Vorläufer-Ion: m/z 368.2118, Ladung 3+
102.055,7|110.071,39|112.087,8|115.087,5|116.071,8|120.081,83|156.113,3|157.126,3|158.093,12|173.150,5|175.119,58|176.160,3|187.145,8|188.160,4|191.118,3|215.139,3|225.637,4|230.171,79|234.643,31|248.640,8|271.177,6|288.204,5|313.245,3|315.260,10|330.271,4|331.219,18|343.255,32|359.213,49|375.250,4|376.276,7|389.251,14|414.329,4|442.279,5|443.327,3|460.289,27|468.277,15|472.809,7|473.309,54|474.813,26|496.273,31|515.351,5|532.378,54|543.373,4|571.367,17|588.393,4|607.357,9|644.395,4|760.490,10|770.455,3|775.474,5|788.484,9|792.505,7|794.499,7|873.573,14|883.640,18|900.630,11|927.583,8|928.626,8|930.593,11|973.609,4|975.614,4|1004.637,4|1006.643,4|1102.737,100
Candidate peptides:
* [TMT6plex]-EHFATIR (99%)
Theoretical neutral mass: 1101.6134 Da
Error: +0.2 ppm
Explained intensity: 46%
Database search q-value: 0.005
From protein: Serine/threonine-protein kinase TAO1 (TAOK1, Q7L7X3)
Location: 436-442
Neutral mass: 1101.614 Da
Stretches of unproven order: none
Matched peaks:
immonium E 102.055
immonium H 110.071
immonium R-17 112.087
immonium F 120.081
y1-17 158.093
y1 175.119
whole tag 230.171
b2(2+) 248.640
y2-17 271.177
y2 288.204
a1 331.219
b1 359.213
y3 389.251
y4-18 442.279
y4 460.289
a2 468.277
b2 496.273
y5 607.357

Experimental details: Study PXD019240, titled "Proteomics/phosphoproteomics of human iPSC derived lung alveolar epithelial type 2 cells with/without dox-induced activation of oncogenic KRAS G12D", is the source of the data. Species: Homo sapiens. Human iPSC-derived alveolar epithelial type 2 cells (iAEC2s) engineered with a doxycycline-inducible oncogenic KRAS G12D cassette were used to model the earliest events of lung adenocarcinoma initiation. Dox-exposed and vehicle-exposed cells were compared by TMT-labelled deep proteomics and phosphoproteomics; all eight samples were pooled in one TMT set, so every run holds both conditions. The sample: strain: iPSC line with NKX2-1 GFP and SFTPC tdTomato reporters; material: iPSC-derived alveolar epithelial type 2 cells; genotype: doxycycline-inducible KRAS G12D in AAVS1; extract: whole proteome; tmt mix: doxycycline vs vehicle. Cleavage enzyme: trypsin. Data were collected on Q Exactive HF-X. Processing: isotope clusters collapsed and converted to charge 1; other peaks left as measured.